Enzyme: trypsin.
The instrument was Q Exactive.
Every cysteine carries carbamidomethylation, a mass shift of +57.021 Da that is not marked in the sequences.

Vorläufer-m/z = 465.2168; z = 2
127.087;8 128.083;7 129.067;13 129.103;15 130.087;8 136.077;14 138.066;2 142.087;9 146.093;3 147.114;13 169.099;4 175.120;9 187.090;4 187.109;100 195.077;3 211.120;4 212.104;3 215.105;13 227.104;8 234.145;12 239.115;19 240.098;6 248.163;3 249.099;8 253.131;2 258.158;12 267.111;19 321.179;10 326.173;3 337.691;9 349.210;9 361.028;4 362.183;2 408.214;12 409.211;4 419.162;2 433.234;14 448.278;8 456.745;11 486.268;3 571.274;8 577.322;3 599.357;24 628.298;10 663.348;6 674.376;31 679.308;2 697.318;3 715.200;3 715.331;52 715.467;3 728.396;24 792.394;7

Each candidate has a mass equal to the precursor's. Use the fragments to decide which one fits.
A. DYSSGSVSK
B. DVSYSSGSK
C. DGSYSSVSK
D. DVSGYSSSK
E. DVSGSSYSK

Answer: D, DVSGYSSSK. Series b and y, matched ions: 3 for A, 5 for B, 2 for C, 8 for D and 6 for E.

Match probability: 99%
Assignments: 187.11 a2 | 715.33 y7 | 129.10 y1-H2O | 136.08 imm(Y) | 147.11 y1 | 215.11 b2 | 408.21 y4 | 234.15 y2 | 628.30 y6 | 321.18 y3 | 130.09 y1-NH3 | 571.27 y5 | 697.32 y7-H2O